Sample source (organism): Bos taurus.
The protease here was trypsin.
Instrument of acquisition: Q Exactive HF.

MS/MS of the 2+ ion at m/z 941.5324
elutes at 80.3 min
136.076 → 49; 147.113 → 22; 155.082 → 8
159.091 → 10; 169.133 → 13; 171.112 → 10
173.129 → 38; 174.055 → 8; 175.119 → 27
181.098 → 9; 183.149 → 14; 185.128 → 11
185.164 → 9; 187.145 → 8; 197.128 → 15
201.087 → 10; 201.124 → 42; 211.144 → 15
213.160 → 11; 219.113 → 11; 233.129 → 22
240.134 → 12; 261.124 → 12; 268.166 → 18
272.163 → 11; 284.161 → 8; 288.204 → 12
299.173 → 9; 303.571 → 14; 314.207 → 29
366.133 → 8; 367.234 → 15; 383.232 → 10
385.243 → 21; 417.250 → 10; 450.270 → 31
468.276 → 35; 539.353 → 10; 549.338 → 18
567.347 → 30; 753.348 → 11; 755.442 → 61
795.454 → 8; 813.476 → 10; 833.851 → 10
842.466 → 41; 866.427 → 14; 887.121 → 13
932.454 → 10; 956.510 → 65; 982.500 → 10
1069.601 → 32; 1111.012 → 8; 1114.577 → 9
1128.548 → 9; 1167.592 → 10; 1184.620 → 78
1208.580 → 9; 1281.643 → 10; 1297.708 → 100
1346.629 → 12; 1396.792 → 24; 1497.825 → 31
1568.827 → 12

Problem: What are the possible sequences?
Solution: TVLATVLDLNSPGALELR (prob. 99%)

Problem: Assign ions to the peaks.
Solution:
ion	m/z
y12	1297.708
y11	1184.620
y9	956.510
y7	755.442
b2	201.124
y8	842.466
a2	173.129
b5-H2O	468.276
y10	1069.601
y14	1497.825
b6-H2O	567.347
b3	314.207
y1	175.119
y13	1396.792
b4	385.243
b4-H2O	367.234
y2	288.204
internal-VL	213.160
internal-ATV	272.163
internal-LA	185.128
y11-NH3	1167.592
b8	813.476
y3	417.250
internal-VL-CO	185.164
b8-H2O	795.454
internal-PG	155.082

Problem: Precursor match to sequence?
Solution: The deviation from the calculated m/z of 941.5358 is -3.7 ppm.